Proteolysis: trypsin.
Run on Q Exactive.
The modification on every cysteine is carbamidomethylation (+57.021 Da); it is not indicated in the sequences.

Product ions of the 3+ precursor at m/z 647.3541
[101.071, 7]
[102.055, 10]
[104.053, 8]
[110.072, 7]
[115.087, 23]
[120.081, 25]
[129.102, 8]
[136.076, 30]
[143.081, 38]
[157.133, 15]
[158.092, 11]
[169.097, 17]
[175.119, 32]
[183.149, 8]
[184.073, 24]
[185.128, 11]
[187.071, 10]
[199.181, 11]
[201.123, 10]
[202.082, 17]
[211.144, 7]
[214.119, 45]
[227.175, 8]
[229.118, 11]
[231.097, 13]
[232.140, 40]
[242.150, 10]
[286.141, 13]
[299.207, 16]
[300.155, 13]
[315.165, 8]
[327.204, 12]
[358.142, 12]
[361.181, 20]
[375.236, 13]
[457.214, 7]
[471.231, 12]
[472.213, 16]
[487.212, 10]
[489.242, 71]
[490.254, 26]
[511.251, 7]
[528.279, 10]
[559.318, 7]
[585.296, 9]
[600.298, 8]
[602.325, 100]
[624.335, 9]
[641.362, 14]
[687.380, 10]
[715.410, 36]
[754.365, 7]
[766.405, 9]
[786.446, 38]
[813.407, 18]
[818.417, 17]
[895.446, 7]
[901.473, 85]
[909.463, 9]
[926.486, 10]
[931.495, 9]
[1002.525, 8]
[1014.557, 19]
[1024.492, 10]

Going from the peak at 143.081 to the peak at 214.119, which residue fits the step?
That is a gap of 71.038, so it matches alanine (A) (residue mass 71.037).

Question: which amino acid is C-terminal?
The residue is arginine (R).

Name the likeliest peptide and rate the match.
AAAISNLGDLIDALLQEGR [confident, 99%]

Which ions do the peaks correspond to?
602.325 is y5 | 901.473 is y8 | 489.242 is y4 | 214.119 is b3 | 232.140 is y2 | 143.081 is b2 | 786.446 is y7 | 715.410 is y6 | 175.119 is y1 | 184.073 is internal-SN-18 | 115.087 is a2 | 361.181 is y3 | 1014.557 is y9 | 813.407 is b9 | 202.082 is internal-SN | 299.207 is a4 | 472.213 is y4-17 | 157.133 is internal-AI-28 | 641.362 is b7 | 300.155 is internal-IDA | 286.141 is internal-LGD | 471.231 is y4-18 | 327.204 is b4 | 185.128 is internal-AI | 199.181 is internal-LI-28 | 158.092 is y1-17 | 229.118 is internal-DL | 201.123 is internal-IS | 926.486 is b10 | 242.150 is internal-LQ | 187.071 is internal-DA | 528.279 is b6 | 102.055 is immonium E | 909.463 is b10-17 | 585.296 is y5-17 | 624.335 is b7-17 | 315.165 is internal-ISN | 227.175 is internal-LI | 511.251 is b6-17 | 101.071 is immonium Q

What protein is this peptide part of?
Uncharacterized protein (NCU00372, Q7RYT7), residues 1246 to 1264.

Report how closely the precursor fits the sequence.
+1.6 ppm, based on a calculated m/z of 647.3531.

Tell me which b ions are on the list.
b2, b3, b4, b6, b7, b9 and b10.